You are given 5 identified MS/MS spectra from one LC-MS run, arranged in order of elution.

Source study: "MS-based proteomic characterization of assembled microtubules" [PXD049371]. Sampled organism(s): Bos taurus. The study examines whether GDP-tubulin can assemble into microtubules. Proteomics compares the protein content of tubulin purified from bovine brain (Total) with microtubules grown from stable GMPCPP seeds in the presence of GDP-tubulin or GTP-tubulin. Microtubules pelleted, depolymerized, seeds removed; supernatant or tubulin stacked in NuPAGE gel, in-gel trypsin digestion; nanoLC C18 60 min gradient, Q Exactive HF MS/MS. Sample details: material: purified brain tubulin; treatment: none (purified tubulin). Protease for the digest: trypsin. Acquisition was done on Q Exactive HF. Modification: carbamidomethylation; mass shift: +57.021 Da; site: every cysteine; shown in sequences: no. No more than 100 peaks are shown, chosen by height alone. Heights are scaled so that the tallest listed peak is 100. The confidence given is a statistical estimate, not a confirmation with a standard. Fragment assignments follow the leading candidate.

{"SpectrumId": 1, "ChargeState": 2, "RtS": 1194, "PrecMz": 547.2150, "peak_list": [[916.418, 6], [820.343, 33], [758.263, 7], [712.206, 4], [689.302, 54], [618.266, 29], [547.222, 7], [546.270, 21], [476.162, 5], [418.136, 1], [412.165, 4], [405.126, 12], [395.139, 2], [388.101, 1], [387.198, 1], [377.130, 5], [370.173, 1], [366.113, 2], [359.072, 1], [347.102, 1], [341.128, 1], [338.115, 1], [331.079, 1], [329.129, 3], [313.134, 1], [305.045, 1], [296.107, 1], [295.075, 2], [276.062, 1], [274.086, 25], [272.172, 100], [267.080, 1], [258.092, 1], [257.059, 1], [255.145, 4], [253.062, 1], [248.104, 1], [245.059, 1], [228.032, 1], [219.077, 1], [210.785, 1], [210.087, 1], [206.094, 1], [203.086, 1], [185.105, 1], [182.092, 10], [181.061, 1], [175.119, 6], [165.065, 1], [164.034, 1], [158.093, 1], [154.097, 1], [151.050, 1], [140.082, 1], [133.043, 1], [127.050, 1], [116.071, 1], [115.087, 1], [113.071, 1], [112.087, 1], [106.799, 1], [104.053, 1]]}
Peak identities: 104.053 M immonium, 112.087 R-NH3 immonium, 133.043 C(cam) immonium, 158.093 y(1)-NH3, 175.119 y(1), 203.086 internal MA, 255.145 y(2)-NH3, 257.059 b(2)-NH3, 272.172 y(2), 274.086 b(2), 276.062 internal CD, 347.102 internal ACD, 370.173 y(3)-NH3, 377.130 a(3), 387.198 y(3), 388.101 b(3)-NH3, 405.126 b(3), 418.136 internal AACD, 476.162 b(4), 618.266 y(5), 689.302 y(6), 820.343 y(7)
Sequence: (fo)-NMMAACDPR
Confidence: probable
Next best: n/a
Theoretical neutral mass: 1092.4151 Da
Error: +0.3 ppm
Observed mass: 1092.415 Da

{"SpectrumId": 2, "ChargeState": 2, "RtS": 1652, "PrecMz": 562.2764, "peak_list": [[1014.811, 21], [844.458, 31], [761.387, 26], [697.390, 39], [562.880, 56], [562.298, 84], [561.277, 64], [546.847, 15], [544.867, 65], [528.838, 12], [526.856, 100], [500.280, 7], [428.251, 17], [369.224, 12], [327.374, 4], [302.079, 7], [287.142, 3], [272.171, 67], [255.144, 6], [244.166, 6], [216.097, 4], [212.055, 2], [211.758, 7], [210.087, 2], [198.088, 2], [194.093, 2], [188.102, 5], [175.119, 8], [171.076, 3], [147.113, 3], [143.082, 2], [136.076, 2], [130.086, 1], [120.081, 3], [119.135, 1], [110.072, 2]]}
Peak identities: 120.081 F immonium, 130.086 y(1)-NH3, 147.113 y(1), 188.102 a(2), 198.088 b(2)-H2O, 216.097 b(2), 244.166 y(2), 428.251 y(4), 697.390 y(7)-CH4SO, 761.387 y(7), 844.458 y(8)-CH4SO
Sequence: NTFSVM(ox)PSPK
Confidence: probable
Next best: n/a
Theoretical neutral mass: 1122.5379 Da
Error: +0.3 ppm
Observed mass: 1122.538 Da

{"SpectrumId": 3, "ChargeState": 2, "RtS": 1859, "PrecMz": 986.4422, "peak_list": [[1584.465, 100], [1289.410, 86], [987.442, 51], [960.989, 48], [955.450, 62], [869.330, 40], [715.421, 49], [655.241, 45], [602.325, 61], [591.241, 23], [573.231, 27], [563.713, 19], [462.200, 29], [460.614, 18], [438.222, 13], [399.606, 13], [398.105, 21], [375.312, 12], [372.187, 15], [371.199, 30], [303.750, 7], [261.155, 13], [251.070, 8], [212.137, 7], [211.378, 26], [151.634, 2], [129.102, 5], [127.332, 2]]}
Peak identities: 129.102 y(1)-H2O, 251.070 b(2), 261.155 y(2), 372.187 y(3)-NH3, 398.105 b(3), 462.200 b(4)-CH4SO, 591.241 b(5)-CH4SO, 602.325 y(5), 655.241 b(5), 869.330 b(7)
Sequence: M(diox)SM(ox)KEVDEQMLNVQNK
Confidence: probable
Next best: n/a
Theoretical neutral mass: 1970.8747 Da
Error: -2.5 ppm
Observed mass: 1970.870 Da

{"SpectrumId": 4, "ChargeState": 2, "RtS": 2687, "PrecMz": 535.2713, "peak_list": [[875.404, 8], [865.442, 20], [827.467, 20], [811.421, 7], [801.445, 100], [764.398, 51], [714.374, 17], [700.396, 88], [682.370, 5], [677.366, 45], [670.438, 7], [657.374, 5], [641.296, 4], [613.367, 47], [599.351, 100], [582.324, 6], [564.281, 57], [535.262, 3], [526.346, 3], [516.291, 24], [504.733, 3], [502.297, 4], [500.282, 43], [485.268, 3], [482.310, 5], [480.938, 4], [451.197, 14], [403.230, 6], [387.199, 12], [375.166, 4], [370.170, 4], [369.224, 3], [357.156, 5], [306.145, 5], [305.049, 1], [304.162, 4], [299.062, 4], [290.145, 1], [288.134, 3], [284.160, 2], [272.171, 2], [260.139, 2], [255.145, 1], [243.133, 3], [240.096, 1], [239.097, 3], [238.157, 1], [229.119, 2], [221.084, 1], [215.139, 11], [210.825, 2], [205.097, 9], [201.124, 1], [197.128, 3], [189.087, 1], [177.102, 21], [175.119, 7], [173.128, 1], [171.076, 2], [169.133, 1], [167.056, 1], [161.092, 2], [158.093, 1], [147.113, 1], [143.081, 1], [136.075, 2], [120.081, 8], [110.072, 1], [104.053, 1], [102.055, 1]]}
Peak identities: 102.055 E immonium, 104.053 M immonium, 120.081 F immonium, 158.093 y(1)-NH3, 175.119 y(1), 177.102 a(2), 205.097 b(2), 288.134 b(3)-H2O, 304.162 y(2), 306.145 b(3), 375.166 b(4)-H2O, 387.199 y(3)-CH4SO, 451.197 y(3), 500.282 y(4)-CH4SO, 564.281 y(4), 613.367 y(5)-CH4SO, 677.366 y(5), 700.396 y(6)-CH4SO, 764.398 y(6), 801.445 y(7)-CH4SO, 865.442 y(7)
Sequence: GFTSLLM(ox)ER
Confidence: secure
Next best: n/a
Theoretical neutral mass: 1068.5274 Da
Error: +0.6 ppm
Observed mass: 1068.528 Da

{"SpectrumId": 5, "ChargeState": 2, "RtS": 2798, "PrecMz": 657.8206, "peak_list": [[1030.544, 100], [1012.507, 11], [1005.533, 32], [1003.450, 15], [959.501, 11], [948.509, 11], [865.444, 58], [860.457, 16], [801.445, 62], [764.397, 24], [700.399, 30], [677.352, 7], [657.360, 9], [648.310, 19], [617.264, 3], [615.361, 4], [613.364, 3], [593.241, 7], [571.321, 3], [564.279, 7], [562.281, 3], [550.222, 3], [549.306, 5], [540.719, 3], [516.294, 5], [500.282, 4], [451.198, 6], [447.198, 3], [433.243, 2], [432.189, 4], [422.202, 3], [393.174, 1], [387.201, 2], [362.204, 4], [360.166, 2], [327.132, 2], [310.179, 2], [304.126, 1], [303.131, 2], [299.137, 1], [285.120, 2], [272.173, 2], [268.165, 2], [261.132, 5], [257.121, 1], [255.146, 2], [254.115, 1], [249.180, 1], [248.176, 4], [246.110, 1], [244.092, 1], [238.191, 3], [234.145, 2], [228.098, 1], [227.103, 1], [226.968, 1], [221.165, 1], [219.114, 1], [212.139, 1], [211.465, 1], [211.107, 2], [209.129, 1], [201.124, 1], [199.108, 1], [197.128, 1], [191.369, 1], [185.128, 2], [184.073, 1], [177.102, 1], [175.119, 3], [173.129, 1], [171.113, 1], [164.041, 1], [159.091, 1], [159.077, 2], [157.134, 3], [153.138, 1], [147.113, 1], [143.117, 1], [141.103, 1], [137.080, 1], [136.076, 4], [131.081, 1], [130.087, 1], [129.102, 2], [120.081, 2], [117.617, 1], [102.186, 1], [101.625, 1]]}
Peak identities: 120.081 F immonium, 131.081 a(2), 159.077 b(2), 175.119 y(1), 228.098 b(3)-H2O, 246.110 b(3), 285.120 b(4)-H2O, 303.131 b(4), 387.201 y(3)-CH4SO, 393.174 internal SGFT, 432.189 b(5)-H2O, 451.198 y(3), 500.282 y(4)-CH4SO, 564.279 y(4), 613.364 y(5)-CH4SO, 677.352 y(5), 700.399 y(6)-CH4SO, 764.397 y(6), 801.445 y(7)-CH4SO, 865.444 y(7), 948.509 y(8)-CH4SO, 1005.533 y(9)-CH4SO, 1012.507 y(8)
Sequence: TGSGFTSLLM(ox)ER
Confidence: secure
Next best: n/a
Theoretical neutral mass: 1313.6286 Da
Error: -1.4 ppm
Observed mass: 1313.627 Da